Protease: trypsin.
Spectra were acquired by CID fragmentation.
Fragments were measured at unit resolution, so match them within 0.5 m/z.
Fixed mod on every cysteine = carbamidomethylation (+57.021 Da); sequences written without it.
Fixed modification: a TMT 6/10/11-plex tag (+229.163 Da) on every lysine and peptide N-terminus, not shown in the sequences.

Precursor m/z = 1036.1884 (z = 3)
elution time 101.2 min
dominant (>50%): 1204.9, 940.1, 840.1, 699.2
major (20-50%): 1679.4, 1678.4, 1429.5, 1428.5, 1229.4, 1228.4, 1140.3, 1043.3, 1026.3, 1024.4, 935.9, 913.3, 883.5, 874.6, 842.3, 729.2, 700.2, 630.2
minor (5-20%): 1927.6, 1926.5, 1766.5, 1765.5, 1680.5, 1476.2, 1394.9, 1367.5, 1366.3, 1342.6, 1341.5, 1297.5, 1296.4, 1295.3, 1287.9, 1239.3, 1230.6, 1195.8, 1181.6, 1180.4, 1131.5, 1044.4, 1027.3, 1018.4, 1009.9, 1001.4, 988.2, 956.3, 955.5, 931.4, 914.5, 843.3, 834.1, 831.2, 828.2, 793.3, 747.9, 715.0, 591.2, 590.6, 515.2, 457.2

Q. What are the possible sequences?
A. EVGDVIALSDISPSGAADHSQEPSPVGSR
Probability correct: 99%

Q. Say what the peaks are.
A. 1204.9 (b22++); 840.1 (y17++); 940.1 (y19++); 699.2 (y7); 1228.4 (b10); 883.5 (y18++ or y27+++); 630.2 (b4); 913.3 (b7); 729.2 (b5); 1229.4 (b10 iso1); 1043.3 (y10); 842.3 (b6); 1428.5 (b12); 1679.4 (y17 iso1); 1678.4 (y17); 1429.5 (b12 iso1); 700.2 (y7 iso1); 1026.3 (y10-NH3 or b8); 1140.3 (b21++); 1342.6 (b11 iso1); 914.5 (b7 iso1); 1341.5 (b11); 1180.4 (y11); 828.2 (y8); 1296.4 (y26++ or b24++); 457.2 (b7++); 1239.3 (y25++); 590.6 (y11++); 1765.5 (y18); 1394.9 (b26++); 1766.5 (y18 iso1); 515.2 (y5 or b3); 1181.6 (y11 iso1); 1195.8 (b22-NH3++ or b22-H2O++); 1044.4 (y10 iso1); 747.9 (y15++); 1366.3 (y13); 793.3 (y24+++); 1367.5 (y13 iso1); 843.3 (b6 iso1); 956.3 (y9); 1295.3 (y12)

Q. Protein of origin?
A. Protein Aster-A (Gramd1a, Q8VEF1), residues 246 to 274.

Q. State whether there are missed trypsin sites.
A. There are none.